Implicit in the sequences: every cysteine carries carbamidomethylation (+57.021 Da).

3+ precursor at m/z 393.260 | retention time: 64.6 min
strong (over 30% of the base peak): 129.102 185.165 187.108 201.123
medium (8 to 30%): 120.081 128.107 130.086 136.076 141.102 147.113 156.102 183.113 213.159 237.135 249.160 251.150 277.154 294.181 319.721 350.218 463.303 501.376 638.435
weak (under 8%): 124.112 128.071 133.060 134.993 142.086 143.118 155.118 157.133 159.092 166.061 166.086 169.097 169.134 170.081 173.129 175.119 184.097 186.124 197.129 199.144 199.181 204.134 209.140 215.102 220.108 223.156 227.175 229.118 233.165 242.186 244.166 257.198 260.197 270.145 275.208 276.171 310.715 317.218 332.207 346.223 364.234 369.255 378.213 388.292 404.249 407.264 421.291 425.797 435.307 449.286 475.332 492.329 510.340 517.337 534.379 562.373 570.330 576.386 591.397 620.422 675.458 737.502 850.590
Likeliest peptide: DIVLVHLLKK, near certain, 99%
PTMs: none
Calculated monoisotopic mass: 1176.7594 Da
Explained intensity: 47%
Measured neutral mass: 1176.758 Da
Residues whose order the peaks leave open: D1-I2
Annotated peaks: {"y1-H2O": 129.102, "y1-NH3": 130.086, "y1": 147.113, "a2": 201.123, "b2": 229.118, "y2-H2O": 257.198, "y2": 275.208, "y5^2": 319.721, "internal LVH": 350.218, "internal HLL": 364.234, "y6^2": 369.255, "y3": 388.292, "y7^2": 425.797, "internal VLVH": 449.286, "internal LVHL": 463.303, "y8^2": 475.332, "internal HLLK": 492.329, "y4": 501.376, "y5": 638.435, "y6": 737.502, "y7": 850.590}

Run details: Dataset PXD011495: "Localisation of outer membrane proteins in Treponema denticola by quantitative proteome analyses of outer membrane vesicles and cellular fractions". Source species: Treponema denticola ATCC 35405. Recorded for this sample: strain: ATCC 35405. Enzyme: trypsin. Which instrument? Q Exactive.